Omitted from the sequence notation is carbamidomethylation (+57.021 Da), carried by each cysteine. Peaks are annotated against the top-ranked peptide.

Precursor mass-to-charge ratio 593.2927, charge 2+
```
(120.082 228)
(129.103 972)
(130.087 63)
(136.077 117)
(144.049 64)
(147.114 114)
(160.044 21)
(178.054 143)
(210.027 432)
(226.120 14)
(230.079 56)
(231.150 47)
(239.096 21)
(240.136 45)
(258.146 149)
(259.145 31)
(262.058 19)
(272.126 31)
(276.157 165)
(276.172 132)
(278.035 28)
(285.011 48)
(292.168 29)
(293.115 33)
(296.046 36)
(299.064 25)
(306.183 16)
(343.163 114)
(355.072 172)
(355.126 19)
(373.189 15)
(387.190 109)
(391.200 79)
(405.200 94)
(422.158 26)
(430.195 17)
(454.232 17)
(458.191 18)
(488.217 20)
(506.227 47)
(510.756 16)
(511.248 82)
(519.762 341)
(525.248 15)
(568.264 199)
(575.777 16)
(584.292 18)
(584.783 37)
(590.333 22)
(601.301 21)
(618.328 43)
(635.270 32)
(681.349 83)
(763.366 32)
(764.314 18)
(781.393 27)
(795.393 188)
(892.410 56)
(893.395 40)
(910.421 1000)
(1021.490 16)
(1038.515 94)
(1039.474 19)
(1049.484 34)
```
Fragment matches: 120.082 [F immonium] | 129.103 [y1-H2O] | 130.087 [y1-NH3] | 136.077 [Y immonium] | 147.114 [y1] | 230.079 [internal DN] | 258.146 [y2-H2O] | 259.145 [b2-NH3] | 276.157 [y2] | 276.172 [b2] | 293.115 [internal YE] | 343.163 [internal DNL] | 373.189 [b3-H2O] | 387.190 [y3-H2O] | 391.200 [b3] | 405.200 [y3] | 422.158 [internal YEE] | 488.217 [b4-NH3] | 506.227 [internal DNLY] | 510.756 [y8-H2O++] | 511.248 [y8-NH3++] | 519.762 [y8++] | 568.264 [y4] | 584.292 [parent-H2O++] | 584.783 [parent-NH3++] | 590.333 [a5] | 601.301 [b5-NH3] | 618.328 [b5] | 681.349 [y5] | 781.393 [b6] | 795.393 [y6] | 1021.490 [y8-NH3] | 1038.515 [y8] | 1039.474 [b8]
Potential peptides:
1. FKDNLYEEK | confident
Mods: none
Elemental formula: C54H80N12O18
Error: -0.4 ppm
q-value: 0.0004
Neutral mass: 1184.571 Da

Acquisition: Material from Candidatus Kuenenia stuttgartensis was analysed. Sample details: run type: fraction series; strain: CSTR1; material: cell extract; extract: size exclusion fraction F4 (0.5 mL); fraction: F4. enzyme=trypsin. For these measurements the instrument was Orbitrap Fusion and fragmentation was done by HCD.